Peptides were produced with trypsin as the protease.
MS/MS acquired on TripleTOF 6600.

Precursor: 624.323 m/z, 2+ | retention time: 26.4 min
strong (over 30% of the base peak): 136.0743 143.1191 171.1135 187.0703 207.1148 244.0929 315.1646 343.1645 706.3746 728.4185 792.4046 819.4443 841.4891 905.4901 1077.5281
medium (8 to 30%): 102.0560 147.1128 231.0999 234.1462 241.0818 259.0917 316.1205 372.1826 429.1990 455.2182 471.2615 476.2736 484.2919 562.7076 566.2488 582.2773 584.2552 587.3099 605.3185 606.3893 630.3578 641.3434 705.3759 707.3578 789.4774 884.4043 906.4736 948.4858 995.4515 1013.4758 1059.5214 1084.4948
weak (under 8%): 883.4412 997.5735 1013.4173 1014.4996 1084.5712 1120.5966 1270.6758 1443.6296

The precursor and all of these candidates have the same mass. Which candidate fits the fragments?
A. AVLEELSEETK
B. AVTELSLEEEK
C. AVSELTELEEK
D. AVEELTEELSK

The answer is AVEELTEELSK, option D. Series b and y, matched ions: 4 for A, 3 for B, 3 for C and 11 for D.

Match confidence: 0.99
Peaks accounted for:
Imm-E: 102.0560
a2: 143.1191
y1: 147.1128
b2: 171.1135
y2: 234.1462
b4: 429.1990
y4: 476.2736
y5-H2O: 587.3099
y5: 605.3185
y6: 706.3746
y7: 819.4443
y8: 948.4858
b9: 1014.4996
y9-H2O: 1059.5214
y9: 1077.5281